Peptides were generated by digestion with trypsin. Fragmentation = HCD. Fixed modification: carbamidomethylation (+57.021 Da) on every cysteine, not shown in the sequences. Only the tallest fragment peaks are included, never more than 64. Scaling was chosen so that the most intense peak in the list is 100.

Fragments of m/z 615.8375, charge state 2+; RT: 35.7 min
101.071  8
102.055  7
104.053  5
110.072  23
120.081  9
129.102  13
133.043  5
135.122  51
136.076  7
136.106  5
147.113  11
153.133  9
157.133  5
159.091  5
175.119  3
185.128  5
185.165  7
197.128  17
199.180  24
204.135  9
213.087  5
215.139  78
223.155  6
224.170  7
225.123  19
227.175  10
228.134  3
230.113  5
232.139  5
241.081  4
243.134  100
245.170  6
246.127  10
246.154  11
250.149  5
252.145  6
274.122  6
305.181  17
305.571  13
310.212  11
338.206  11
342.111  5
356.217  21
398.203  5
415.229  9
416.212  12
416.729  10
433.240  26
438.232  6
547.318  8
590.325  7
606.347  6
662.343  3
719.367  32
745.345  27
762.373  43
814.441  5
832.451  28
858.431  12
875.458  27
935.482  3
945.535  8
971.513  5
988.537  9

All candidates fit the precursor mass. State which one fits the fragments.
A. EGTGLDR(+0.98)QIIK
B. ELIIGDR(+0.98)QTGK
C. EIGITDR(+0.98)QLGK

Final answer: B, ELIIGDR(+0.98)QTGK.

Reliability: high
Annotation:
  243.134 b2+
  215.139 a2+
  762.373 y7+
  745.345 y7-NH3+
  875.458 y8+
  433.240 y4+
  199.180 int LI-CO
  356.217 b3+
  225.123 b2-H2O+
  305.181 y3+
  129.102 y1-H2O+
  858.431 y8-NH3+
  416.212 y4-NH3+
  338.206 b3-H2O+
  147.113 y1+
  227.175 int LI
  204.135 y2+
  988.537 y9+
  415.229 y4-H2O+
  101.071 imm. Q
  102.055 a1+
  590.325 y5+
  438.232 y8++
  971.513 y9-NH3+
  230.113 int QT